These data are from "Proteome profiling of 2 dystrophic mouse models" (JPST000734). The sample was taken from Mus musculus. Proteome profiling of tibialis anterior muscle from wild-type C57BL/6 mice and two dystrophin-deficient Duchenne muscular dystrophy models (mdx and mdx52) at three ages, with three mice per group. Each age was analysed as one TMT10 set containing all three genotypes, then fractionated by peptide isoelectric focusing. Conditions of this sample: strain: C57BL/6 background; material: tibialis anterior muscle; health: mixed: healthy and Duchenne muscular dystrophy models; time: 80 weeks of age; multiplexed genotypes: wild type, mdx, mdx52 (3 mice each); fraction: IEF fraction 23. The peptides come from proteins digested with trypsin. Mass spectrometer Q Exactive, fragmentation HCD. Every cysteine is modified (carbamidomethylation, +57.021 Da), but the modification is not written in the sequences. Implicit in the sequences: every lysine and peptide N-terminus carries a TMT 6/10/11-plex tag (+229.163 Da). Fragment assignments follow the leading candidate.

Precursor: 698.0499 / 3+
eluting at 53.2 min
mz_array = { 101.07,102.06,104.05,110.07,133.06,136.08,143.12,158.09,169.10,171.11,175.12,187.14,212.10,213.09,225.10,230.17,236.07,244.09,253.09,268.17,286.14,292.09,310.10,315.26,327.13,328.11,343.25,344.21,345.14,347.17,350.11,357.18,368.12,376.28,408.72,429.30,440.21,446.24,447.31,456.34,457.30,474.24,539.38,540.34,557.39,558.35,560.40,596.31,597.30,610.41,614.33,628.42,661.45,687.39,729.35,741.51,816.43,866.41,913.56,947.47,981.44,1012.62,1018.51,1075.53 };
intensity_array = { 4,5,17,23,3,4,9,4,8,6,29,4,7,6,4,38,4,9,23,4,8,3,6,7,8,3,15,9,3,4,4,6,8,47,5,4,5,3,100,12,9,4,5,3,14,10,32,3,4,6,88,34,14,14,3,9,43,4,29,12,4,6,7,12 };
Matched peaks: 614.33 -> y6 | 230.17 -> tag ion | 628.42 -> b4 | 175.12 -> y1 | 913.56 -> b7 | 110.07 -> imm. H | 343.25 -> b1 | 557.39 -> b3 | 456.34 -> b2 | 741.51 -> b5 | 286.14 -> int IGD | 368.12 -> int N[+0.9840]HD | 315.26 -> a1 | 610.41 -> b4-H2O | 357.18 -> int AIGD | 1012.62 -> b8 | 539.38 -> b3-H2O | 440.21 -> int PAVGD | 866.41 -> y8 | 981.44 -> y9 | 347.17 -> y3 | 158.09 -> y1-NH3 | 268.17 -> int PAV | 597.30 -> y6-NH3 | 729.35 -> y7 | 596.31 -> y6-H2O | 446.24 -> y4
Top candidate: LITAIGDVVN[+0.9840]HDPAVGDR (prob. 95%)
Formula: C88[13C]4H151N24[15N]O30; Theoretical neutral mass: 2091.1163 Da; Error: +5.5 ppm; Bonds covered: 14 of 17; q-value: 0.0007; Protein: Glycogen phosphorylase, muscle form (Pygm, Q9WUB3); Position in protein: 623-640; Species: Mus musculus